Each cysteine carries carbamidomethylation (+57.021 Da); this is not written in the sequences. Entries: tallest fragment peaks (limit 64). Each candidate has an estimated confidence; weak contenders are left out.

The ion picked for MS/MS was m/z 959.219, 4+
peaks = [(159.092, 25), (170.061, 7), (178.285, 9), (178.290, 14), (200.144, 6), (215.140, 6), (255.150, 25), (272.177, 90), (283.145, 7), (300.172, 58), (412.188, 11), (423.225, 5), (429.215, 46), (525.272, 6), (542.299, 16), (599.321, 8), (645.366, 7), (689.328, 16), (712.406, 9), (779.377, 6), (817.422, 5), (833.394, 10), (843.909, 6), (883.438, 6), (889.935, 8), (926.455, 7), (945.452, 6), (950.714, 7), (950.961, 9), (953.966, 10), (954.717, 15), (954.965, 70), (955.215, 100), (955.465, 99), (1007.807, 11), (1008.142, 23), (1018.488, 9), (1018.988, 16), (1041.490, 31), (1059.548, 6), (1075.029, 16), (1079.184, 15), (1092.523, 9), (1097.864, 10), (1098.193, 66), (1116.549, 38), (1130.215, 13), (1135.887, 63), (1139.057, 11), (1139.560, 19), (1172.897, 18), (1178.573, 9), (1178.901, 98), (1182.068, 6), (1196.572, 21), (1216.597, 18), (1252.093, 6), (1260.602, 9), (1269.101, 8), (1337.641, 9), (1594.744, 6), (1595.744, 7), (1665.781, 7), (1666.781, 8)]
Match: WLELGLTDEEKQN[+0.9840]QLEQLAEQYDELKHEFEK [fairly high] or WLELGLTDEEKQNQ[+0.9840]LEQLAEQYDELKHEFEK [very low]
The peaks do not settle the modification site.
PTMs: deamidation on N13; Elemental formula: C170H257N41O60; Monoisotopic mass: 3832.8319 Da; Bonds covered: 23 of 30; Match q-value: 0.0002; Protein: DNA-directed RNA polymerase subunit beta (rpoB, P0A8V4); Protein's organism: Escherichia coli; Order not shown by the fragments: D8-E9, E20-Q21, Y22-D23, E24-L25, H27-E28, F29-K31
Assignments for the first candidate:
* 423.225 = y(3)
* 689.328 = y(5)
* 817.422 = y(6)
* 1059.548 = y(8)
* 1337.641 = y(10)
* 1594.744 = y(12)
* 1665.781 = y(13)
* 833.394 = y(13) 2+
* 889.935 = y(14) 2+
* 953.966 = y(15) 2+
* 1018.488 = y(16) 2+
* 1075.029 = y(17) 2+
* 1139.057 = y(18) 2+
* 1196.572 = y(19) 2+
* 1260.602 = y(20) 2+
* 883.438 = y(21) 3+
* 926.455 = y(22) 3+
* 1007.807 = y(24) 3+
* 1041.490 = y(25) 3+
* 1079.184 = y(26) 3+
* 1098.193 = y(27) 3+
* 1135.887 = y(28) 3+
* 1178.901 = y(29) 3+
* 1216.597 = y(30) 3+
* 300.172 = b(2)
* 429.215 = b(3)
* 542.299 = b(4)
* 599.321 = b(5)
* 712.406 = b(6)
* 779.377 = b(13) 2+
* 945.452 = y(15)-NH3 2+
* 1252.093 = y(20)-NH3 2+
* 955.465 = b(16)-H2O 2+
* 272.177 = a(2)
* 954.717 = precursor-H2O 4+
* 954.965 = precursor-NH3 4+
* 215.140 = internal LT
* 159.092 = immonium W
* 955.215 = precursor-NH3 4+ isotope
* 1008.142 = y(24) 3+ isotope
* 1018.988 = y(16) 2+ isotope
* 1139.560 = y(18) 2+ isotope
* 1595.744 = y(12) isotope
* 1666.781 = y(13) isotope

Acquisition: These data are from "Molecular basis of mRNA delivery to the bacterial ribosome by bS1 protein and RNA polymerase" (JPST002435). Taxonomy: Escherichia coli. Conditions of this sample: fraction: peptide SEC fraction 6. The digest was prepared with trypsin. The spectra come from Orbitrap Fusion Lumos, and fragmentation was by HCD.